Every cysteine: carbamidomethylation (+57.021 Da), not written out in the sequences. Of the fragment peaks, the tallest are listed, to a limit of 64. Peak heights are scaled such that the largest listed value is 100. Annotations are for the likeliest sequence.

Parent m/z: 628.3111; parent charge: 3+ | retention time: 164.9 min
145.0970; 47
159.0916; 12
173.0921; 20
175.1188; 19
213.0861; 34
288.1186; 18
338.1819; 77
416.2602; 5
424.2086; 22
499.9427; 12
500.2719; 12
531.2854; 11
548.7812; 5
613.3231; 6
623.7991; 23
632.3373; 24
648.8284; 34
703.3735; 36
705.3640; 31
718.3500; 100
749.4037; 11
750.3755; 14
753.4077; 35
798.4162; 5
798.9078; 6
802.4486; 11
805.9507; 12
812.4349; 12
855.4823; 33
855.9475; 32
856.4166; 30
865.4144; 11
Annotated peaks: 175.1188 y1, 812.4349 y8, 548.7812 y10 2+, 648.8284 y12 2+, 705.3640 y13 2+, 798.4162 y14 2+, 173.0921 b2, 288.1186 b3, 145.0970 a2, 159.0916 immonium W
Likeliest peptide: TADWLAEHFHTALSGAR (fairly confident, 90%)
Mods: none
Precursor error: -0.4 ppm
Matched intensity: 27%
Taxon: Pseudomonas putida

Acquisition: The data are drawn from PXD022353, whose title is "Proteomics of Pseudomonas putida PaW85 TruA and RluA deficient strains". Taxon: Pseudomonas putida KT2440. Proteolysis: trypsin. Run on LTQ Orbitrap XL.